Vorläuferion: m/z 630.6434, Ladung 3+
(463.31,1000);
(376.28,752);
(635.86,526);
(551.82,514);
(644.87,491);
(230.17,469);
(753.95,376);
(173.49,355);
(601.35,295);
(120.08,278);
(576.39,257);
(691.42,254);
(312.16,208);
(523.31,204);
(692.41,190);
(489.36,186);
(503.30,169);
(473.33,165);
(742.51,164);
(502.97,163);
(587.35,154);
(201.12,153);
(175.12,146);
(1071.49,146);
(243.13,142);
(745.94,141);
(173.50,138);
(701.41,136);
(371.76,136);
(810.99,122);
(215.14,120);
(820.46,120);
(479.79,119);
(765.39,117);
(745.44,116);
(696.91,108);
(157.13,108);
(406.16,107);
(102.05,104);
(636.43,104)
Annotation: 376.28 y1 +K(+229.16); 463.31 y2 +S; 576.39 y3 +I; 691.42 y4 +D; 820.46 y5 +E; 102.05 imm E; 120.08 imm F; 230.17 intact tag
Possible peptides: {"TC(+57.02)GFDFTGALEDISK(+229.16)": 0.90}
Calculated monoisotopic mass: 1888.9080 Da
Precursor mass error: +0.2 ppm
Bonds covered: 5 of 14
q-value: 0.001
Measured neutral mass: 1888.908 Da
Order not shown by the fragments: T1-L10

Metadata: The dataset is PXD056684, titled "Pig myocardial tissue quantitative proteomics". The sample material stems from Sus scrofa domesticus. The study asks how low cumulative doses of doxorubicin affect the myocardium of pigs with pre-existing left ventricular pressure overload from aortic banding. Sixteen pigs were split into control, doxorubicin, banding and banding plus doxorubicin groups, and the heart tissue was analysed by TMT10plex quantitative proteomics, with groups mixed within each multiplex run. Proteins were proteolysed with trypsin. MS instrument: Orbitrap Fusion | fragmentation: HCD.